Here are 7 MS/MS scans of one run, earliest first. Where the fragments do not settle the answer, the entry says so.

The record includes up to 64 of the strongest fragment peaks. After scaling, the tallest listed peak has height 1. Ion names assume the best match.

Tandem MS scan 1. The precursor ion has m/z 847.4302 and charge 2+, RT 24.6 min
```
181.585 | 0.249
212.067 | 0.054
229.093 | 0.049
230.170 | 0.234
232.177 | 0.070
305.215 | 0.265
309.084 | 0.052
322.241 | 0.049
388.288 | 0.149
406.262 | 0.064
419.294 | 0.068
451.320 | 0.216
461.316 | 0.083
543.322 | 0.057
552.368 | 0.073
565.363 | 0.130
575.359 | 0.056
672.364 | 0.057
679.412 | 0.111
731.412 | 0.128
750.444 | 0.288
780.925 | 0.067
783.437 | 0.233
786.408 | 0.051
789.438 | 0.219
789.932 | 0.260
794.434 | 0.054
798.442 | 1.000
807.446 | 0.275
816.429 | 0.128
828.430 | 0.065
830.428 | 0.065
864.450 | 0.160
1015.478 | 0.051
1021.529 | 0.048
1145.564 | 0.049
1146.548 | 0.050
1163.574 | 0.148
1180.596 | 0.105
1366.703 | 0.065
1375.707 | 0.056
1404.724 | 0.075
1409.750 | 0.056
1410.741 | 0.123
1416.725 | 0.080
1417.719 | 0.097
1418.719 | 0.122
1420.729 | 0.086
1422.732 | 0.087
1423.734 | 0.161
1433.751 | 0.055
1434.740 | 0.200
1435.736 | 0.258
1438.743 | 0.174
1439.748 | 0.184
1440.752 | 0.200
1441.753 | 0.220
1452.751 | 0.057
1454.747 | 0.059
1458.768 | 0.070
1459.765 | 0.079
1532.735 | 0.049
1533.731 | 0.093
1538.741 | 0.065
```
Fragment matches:
cleaved tag	305.215
y1	451.320
b1	461.316
y2	565.363
b2	575.359
b4-H3PO4	731.412
y4	750.444
p-H3PO4^2+	798.442
y7-H3PO4	1021.529
b8-H3PO4	1145.564
Top candidate: [TMTpro]-RNSS[Phospho]DGQNK[TMTpro]
Confidence in the match: more likely than not, 65%
Other candidates: [TMTpro]-RNS[Phospho]SDGQNK[TMTpro] [less likely, 30%]
Neutral mass: 1692.846 Da
Further peaks fit a co-eluting peptide: [TMTpro]-THENNDNNK[TMTpro], 2+, precursor 847.44. Ions: b2 543.322, b3 672.364, b4 786.408, y4 794.434, b6 1015.478

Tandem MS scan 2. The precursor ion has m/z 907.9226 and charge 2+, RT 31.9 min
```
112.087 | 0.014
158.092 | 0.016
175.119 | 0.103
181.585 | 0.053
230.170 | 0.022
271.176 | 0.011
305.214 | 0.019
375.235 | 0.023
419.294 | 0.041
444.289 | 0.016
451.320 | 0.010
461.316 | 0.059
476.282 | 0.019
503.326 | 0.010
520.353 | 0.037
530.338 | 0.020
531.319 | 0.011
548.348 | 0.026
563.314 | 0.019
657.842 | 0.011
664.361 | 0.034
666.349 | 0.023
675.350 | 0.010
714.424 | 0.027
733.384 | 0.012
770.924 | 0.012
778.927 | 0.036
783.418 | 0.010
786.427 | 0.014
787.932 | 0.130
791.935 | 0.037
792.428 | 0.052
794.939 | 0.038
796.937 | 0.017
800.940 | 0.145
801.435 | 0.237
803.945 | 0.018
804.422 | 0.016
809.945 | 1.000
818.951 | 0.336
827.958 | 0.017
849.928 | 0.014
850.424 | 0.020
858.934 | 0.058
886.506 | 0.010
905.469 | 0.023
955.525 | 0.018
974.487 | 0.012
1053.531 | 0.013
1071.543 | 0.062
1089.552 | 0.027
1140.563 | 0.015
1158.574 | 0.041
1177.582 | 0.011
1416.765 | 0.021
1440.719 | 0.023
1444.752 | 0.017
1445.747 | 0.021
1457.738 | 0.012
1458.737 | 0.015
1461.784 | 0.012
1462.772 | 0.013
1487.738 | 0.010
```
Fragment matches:
immonium R-NH3	112.087
y1-NH3	158.092
y1	175.119
y2-NH3	271.176
cleaved tag	305.214
y3	375.235
b1	461.316
y4	476.282
b2-H3PO4	530.338
y5	563.314
y6	664.361
b4-H3PO4	714.424
y7-H3PO4	733.384
y8-H3PO4	804.422
p-H3PO4^2+	858.934
b6-H3PO4	886.506
y9-H3PO4	905.469
y11-H3PO4	1089.552
Top candidate: [TMTpro]-RS[Phospho]PSTAS[Phospho]TSTSLR
Confidence in the match: about even, 45%
Other candidates: [TMTpro]-RSPS[Phospho]TAS[Phospho]TSTSLR [less likely, 35%]
Neutral mass: 1813.831 Da

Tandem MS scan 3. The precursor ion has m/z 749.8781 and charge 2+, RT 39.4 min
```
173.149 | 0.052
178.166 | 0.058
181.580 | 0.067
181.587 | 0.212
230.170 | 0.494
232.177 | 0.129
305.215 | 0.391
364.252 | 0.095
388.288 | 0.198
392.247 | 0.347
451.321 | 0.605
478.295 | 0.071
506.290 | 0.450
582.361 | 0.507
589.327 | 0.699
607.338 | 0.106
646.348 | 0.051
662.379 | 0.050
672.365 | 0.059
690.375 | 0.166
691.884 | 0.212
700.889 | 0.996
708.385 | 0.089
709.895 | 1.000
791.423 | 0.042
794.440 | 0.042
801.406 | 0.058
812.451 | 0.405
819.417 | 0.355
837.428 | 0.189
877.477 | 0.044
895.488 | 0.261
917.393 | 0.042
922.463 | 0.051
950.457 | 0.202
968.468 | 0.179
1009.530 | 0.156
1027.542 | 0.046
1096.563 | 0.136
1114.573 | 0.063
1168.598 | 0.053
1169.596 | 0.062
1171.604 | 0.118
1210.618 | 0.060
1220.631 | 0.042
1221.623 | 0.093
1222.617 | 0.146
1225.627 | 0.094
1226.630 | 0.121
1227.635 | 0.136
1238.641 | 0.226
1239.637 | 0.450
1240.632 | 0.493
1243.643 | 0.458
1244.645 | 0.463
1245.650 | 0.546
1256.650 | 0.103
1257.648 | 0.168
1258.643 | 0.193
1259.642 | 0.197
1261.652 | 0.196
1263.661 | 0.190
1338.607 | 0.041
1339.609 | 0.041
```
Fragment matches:
cleaved tag	305.215
a1	364.252
b1	392.247
y1	451.321
a2	478.295
b2	506.290
y2	582.361
b3-H2O	589.327
b3	607.338
b4-H3PO4	690.375
p-H3PO4^2+	700.889
y4-H3PO4	794.440
b5-H3PO4	819.417
y5-H3PO4	895.488
b5	917.393
b6-H3PO4	950.457
y6-H3PO4	1009.530
Top candidate: [TMTpro]-SNTT[Phospho]EMK[TMTpro]
Confidence in the match: highly likely, 85%
Other candidates: [TMTpro]-SNT[Phospho]TEMK[TMTpro] [less likely, 15%]
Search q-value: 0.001
Neutral mass: 1497.742 Da
Residues the ladder does not order: T4-E5

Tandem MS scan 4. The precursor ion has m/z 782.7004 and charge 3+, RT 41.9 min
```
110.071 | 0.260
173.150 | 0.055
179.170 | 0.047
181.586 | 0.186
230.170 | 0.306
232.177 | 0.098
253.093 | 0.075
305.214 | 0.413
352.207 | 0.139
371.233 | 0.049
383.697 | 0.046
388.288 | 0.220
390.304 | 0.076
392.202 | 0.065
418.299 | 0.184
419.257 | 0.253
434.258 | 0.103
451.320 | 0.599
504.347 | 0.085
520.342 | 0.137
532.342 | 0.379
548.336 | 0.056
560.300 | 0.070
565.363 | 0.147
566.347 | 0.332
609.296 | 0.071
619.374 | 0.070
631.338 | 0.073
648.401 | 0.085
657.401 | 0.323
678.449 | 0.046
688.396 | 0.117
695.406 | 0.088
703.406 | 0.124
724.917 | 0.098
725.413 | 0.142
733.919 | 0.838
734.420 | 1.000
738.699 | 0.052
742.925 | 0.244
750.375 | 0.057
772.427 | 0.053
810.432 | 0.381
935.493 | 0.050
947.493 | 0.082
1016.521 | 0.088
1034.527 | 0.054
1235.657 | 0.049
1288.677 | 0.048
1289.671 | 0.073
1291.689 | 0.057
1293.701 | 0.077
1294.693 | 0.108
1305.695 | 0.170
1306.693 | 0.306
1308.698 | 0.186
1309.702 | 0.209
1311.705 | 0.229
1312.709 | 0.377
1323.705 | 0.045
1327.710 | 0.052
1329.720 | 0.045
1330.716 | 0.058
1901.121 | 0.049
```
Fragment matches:
immonium H	110.071
cleaved tag	305.214
y3^2+	352.207
a1	390.304
b1	418.299
y1	451.320
a2	504.347
b2	532.342
y2-H2O	548.336
y2	566.347
y8^2+	609.296
b3	619.374
b4-H3PO4	688.396
y3	703.406
Top candidate: [TMTpro]-LNSS[Phospho]VEDGNDNNHDK[TMTpro]
Confidence in the match: highly likely, 95%
Other candidates: none
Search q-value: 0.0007
Neutral mass: 2345.079 Da
Residues the ladder does not order: S4-D7, G8-N12

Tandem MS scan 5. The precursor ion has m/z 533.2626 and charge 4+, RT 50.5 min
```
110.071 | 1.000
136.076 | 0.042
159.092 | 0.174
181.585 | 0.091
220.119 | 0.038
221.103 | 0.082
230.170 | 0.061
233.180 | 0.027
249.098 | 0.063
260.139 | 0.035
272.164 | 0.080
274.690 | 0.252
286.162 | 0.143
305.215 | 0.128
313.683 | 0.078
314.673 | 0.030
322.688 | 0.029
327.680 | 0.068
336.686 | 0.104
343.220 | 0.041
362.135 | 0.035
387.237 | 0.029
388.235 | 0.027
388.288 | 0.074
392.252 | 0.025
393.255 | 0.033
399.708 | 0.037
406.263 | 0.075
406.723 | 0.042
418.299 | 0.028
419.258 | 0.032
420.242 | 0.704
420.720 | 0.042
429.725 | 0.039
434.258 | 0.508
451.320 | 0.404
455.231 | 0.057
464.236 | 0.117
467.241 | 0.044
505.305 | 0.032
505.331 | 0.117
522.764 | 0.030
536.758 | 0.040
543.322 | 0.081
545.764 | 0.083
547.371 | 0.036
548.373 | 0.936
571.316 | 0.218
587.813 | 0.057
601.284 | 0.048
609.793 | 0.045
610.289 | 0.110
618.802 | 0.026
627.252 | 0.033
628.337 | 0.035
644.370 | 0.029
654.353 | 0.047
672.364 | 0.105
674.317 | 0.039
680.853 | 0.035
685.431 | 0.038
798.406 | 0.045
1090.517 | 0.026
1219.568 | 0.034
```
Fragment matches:
immonium H	110.071
immonium Y	136.076
immonium W	159.092
y2^2+	274.690
b2^2+	286.162
cleaved tag	305.215
b3-H2O^2+	327.680
b3^2+	336.686
y3^2+	343.220
a1	406.263
b4-H2O^2+	420.720
b4^2+	429.725
b1	434.258
y1	451.320
b5-H3PO4^2+	464.236
a2	543.322
b6-H3PO4^2+	545.764
y2	548.373
b2	571.316
y7-H3PO4^2+	587.813
b7-H3PO4^2+	610.289
a3	644.370
b3-H2O	654.353
b3	672.364
b8-H3PO4^2+	674.317
y8-H3PO4^2+	680.853
y3	685.431
b7-H3PO4	1219.568
Top candidate: [TMTpro]-EHTWS[Phospho]YEQHPK[TMTpro]
Confidence in the match: almost certain, 99%
Other candidates: none
Neutral mass: 2129.021 Da
Residues the ladder does not order: S5-Q8

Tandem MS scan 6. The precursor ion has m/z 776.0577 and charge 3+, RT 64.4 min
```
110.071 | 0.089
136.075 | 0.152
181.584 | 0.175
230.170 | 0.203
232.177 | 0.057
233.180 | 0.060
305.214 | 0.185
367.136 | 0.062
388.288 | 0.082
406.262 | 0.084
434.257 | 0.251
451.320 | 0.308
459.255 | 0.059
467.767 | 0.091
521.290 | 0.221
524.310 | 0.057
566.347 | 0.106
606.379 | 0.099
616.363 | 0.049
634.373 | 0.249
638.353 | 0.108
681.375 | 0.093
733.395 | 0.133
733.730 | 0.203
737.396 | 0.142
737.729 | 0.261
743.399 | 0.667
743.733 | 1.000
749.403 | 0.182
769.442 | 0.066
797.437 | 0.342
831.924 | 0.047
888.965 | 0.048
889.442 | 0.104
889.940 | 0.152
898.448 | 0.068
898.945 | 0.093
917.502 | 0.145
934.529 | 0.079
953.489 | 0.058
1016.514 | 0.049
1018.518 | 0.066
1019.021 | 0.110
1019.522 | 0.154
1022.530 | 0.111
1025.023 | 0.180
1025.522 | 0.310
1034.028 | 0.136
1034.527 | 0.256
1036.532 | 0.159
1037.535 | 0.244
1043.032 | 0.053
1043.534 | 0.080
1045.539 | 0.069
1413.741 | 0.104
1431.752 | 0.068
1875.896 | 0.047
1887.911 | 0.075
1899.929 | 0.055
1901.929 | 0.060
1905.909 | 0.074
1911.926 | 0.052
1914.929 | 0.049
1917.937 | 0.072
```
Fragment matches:
immonium Y	136.075
cleaved tag	305.214
a1	406.262
b1	434.257
y1	451.320
y5-NH3^2+	459.255
y5^2+	467.767
b2	521.290
y6^2+	524.310
y2	566.347
a3	606.379
b3-H2O	616.363
b3	634.373
y8^2+	638.353
y3	681.375
p-H3PO4^3+	743.399
p-H3PO4^3+ isotope	743.733
a4	769.442
b4	797.437
b12-H3PO4^2+	831.924
b13-H3PO4^2+	889.442
b13-H3PO4^2+ isotope	889.940
y5-NH3	917.502
y5	934.529
b6-H3PO4	953.489
y10-H3PO4	1431.752
y13-NH3	1875.896
Top candidate: [TMTpro]-ESLYSS[Phospho]NNLPRDDK[TMTpro]
Confidence in the match: more likely than not, 65%
Other candidates: [TMTpro]-ESLYS[Phospho]SNNLPRDDK[TMTpro] [less likely, 35%]
Neutral mass: 2325.151 Da

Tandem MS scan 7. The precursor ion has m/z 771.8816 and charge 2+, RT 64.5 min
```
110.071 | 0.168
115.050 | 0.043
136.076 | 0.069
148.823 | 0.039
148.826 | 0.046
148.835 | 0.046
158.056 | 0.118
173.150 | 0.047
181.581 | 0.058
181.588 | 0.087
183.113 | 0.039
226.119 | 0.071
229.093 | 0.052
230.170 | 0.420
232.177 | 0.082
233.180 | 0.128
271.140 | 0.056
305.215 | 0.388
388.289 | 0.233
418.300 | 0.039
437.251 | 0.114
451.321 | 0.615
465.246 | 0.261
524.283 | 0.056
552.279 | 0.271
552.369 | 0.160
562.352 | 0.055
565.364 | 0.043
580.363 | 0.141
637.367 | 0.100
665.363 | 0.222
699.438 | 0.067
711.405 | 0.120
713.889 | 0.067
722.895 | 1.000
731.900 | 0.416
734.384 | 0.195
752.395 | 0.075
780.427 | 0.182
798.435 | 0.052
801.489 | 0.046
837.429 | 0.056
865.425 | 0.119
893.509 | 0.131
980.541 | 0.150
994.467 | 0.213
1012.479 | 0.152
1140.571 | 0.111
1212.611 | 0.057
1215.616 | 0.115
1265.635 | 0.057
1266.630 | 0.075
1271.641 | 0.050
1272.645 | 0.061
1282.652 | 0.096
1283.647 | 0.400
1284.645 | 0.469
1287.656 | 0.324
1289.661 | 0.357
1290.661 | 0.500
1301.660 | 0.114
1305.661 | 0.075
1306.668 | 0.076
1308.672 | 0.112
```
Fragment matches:
cleaved tag	305.215
a1	437.251
y1	451.321
b1	465.246
a2	524.283
b2	552.279
y2-H2O	562.352
y2	580.363
a3	637.367
b3	665.363
y3	711.405
p-H3PO4^2+	722.895
b4-H3PO4	734.384
y4-H3PO4	780.427
b5-H3PO4	865.425
y5-H3PO4	893.509
y6-H3PO4	980.541
b6-H3PO4	994.467
Top candidate: [TMTpro]-C[Carbamidomethyl]SLS[Phospho]MEK[TMTpro]
Confidence in the match: almost certain, 99%
Other candidates: none
Neutral mass: 1541.749 Da
Residues the ladder does not order: none

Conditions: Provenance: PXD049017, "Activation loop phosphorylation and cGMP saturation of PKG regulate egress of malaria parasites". Sample origin: Plasmodium falciparum 3D7. Saponin-lysed schizonts, urea extraction, LysC/trypsin digestion, TMTpro 18-plex labelling, SMOAC (TiO2 and Fe-NTA) phosphopeptide enrichment, high-pH reversed-phase fractionation; nanoLC on 50 cm EASY-Spray column, Orbitrap DDA with HCD MS2 and SPS MS3. The sample: strain: 3D7; material: schizonts; treatment: compound 2 for 2 h then washout for 15 min; extract: phosphopeptides (SMOAC TiO2 and Fe-NTA), high pH reversed-phase fraction; tmt mix: PKG-GFP control, pkg T695A and pkg T695E lines (rapamycin treated), 3 biological x 2 technical replicates; fraction: 4. enzyme=trypsin. Setup: Orbitrap Eclipse, HCD.